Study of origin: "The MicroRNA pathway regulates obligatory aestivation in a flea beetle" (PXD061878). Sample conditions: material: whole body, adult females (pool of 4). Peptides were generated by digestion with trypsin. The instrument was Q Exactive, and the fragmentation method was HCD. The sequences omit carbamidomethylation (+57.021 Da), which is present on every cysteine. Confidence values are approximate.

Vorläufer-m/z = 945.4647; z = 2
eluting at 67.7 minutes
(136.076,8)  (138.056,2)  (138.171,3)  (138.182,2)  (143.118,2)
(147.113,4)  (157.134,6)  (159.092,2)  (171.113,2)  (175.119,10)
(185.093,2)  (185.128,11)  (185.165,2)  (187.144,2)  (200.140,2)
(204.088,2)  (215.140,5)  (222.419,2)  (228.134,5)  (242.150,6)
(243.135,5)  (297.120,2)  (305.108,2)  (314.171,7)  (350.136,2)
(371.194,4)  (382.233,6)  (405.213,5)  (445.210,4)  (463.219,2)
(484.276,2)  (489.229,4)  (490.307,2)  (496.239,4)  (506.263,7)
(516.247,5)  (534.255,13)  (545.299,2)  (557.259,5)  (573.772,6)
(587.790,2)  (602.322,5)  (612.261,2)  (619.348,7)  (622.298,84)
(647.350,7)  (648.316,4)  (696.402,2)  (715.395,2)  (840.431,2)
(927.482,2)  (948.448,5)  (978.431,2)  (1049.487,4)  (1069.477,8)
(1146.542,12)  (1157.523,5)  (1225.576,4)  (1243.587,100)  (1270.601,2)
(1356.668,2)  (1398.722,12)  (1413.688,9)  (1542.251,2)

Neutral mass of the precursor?
1888.915 Da, obtained as 2 × (m/z − 1.00728).

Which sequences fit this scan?
ALEYGLPPTGGWGMGIDR
How sure: 99%
Close rivals: none

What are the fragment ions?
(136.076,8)[immonium Y]  (138.056,2)[unassigned]  (138.171,3)[unassigned]  (138.182,2)[unassigned]  (143.118,2)[int(GL-CO)]
(147.113,4)[unassigned]  (157.134,6)[a2+]  (159.092,2)[immonium W]  (171.113,2)[int(GL)]  (175.119,10)[y1+]
(185.093,2)[unassigned]  (185.128,11)[b2+]  (185.165,2)[unassigned]  (187.144,2)[unassigned]  (200.140,2)[unassigned]
(204.088,2)[unassigned]  (215.140,5)[int(LE-CO)]  (222.419,2)[unassigned]  (228.134,5)[unassigned]  (242.150,6)[unassigned]
(243.135,5)[int(LE)]  (297.120,2)[unassigned]  (305.108,2)[unassigned]  (314.171,7)[b3+]  (350.136,2)[int(EYG)]
(371.194,4)[unassigned]  (382.233,6)[unassigned]  (405.213,5)[unassigned]  (445.210,4)[unassigned]  (463.219,2)[int(LEYG)]
(484.276,2)[unassigned]  (489.229,4)[unassigned]  (490.307,2)[unassigned]  (496.239,4)[unassigned]  (506.263,7)[a5+]
(516.247,5)[b5-H2O+]  (534.255,13)[b5+]  (545.299,2)[unassigned]  (557.259,5)[unassigned]  (573.772,6)[y11++]
(587.790,2)[unassigned]  (602.322,5)[unassigned]  (612.261,2)[unassigned]  (619.348,7)[a6+]  (622.298,84)[y12++]
(647.350,7)[b6+]  (648.316,4)[y6+]  (696.402,2)[unassigned]  (715.395,2)[unassigned]  (840.431,2)[unassigned]
(927.482,2)[unassigned]  (948.448,5)[y9+]  (978.431,2)[unassigned]  (1049.487,4)[y10+]  (1069.477,8)[unassigned]
(1146.542,12)[y11+]  (1157.523,5)[unassigned]  (1225.576,4)[y12-H2O+]  (1243.587,100)[y12+]  (1270.601,2)[unassigned]
(1356.668,2)[y13+]  (1398.722,12)[unassigned]  (1413.688,9)[y14+]  (1542.251,2)[unassigned]

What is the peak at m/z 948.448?
Ion: y9+. m/z: 948.448. Corresponds to the last 9 residues (GGWGMGIDR), charge 1+.